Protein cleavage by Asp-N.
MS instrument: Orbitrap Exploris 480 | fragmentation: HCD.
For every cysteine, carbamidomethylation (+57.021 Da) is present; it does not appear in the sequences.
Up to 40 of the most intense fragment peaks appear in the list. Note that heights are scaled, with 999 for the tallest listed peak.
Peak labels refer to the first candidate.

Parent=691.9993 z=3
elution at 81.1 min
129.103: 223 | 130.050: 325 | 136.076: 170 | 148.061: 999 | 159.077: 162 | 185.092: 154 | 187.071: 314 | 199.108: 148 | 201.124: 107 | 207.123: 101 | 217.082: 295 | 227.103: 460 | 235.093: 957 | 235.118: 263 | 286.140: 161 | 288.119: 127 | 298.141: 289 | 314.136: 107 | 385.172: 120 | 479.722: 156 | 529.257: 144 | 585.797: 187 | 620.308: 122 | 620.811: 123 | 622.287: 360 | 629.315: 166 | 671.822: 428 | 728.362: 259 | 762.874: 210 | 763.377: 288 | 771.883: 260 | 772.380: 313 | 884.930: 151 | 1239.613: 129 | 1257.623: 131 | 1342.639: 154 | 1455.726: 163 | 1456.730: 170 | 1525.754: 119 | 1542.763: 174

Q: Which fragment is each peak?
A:
| m/z | ion |
|---|---|
| 148.061 | y1 |
| 235.093 | y2 |
| 187.071 | b2 |
| 286.140 | b3 |
| 622.287 | b10++ |
| 1342.639 | b11 |
| 671.822 | b11++ |
| 1455.726 | b12 |
| 728.362 | b12++ |
| 1542.763 | b13 |
| 771.883 | b13++ |
| 884.930 | b15++ |
| 130.050 | y1-H2O |
| 217.082 | y2-H2O |
| 288.119 | y3-H2O |
| 762.874 | b13-H2O++ |
| 763.377 | b13-NH3++ |
| 159.077 | a2 |
| 185.092 | int(SP) |
| 199.108 | int(PE-CO) |
| 201.124 | int(LS) |
| 207.123 | int(PH-CO) |
| 227.103 | int(PE) |
| 235.118 | int(PH) |
| 298.141 | int(PEA) |
| 314.136 | int(SPE) |
| 385.172 | int(SPEA) |
| 136.076 | imm. Y |
| 772.380 | b13++ M+1 |
| 1456.730 | b12 M+1 |

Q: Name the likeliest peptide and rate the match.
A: DAVPHPRFYCVLSPEASE (fairly high)

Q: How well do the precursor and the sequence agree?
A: m/z calculated: 691.9948. Resulting error: +6.5 ppm.

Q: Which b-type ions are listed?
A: b2, b3, b10, b11, b12, b13 and b15.